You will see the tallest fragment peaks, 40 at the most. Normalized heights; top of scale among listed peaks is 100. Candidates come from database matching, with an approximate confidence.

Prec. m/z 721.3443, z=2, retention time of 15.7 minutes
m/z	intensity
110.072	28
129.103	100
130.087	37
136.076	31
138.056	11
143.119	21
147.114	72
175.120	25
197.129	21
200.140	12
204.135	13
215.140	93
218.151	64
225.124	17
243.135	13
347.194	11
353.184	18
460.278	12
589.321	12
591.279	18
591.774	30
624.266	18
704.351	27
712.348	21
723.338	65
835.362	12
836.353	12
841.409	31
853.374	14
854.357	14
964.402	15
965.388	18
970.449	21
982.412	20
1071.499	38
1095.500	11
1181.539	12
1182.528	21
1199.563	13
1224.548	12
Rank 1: EIQTEHDELEAK [0.99]
PTMs: none
Elemental formula: C60H96N16O25
Precursor error: +0.6 ppm
Explained intensity: 79%
Bond coverage: 10 of 11
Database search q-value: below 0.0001
Stretches of unproven order: E1-I2
Annotated peaks:
110.072: immonium H
129.103: y1-18
130.087: y1-17
147.114: y1
200.140: y2-18
215.140: a2
218.151: y2
225.124: b2-18
243.135: b2
347.194: y3
353.184: b3-18
460.278: y4
589.321: y5
591.279: y10-18^2
591.774: y10-17^2
704.351: y6
712.348: p-18^2
835.362: b7-18
836.353: b7-17
841.409: y7
853.374: b7
964.402: b8-18
965.388: b8-17
970.449: y8
982.412: b8
1071.499: y9
1095.500: b9
1181.539: y10-18
1182.528: y10-17
1199.563: y10
1224.548: b10

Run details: Enzyme used for proteolysis: trypsin. The method of fragmentation was HCD.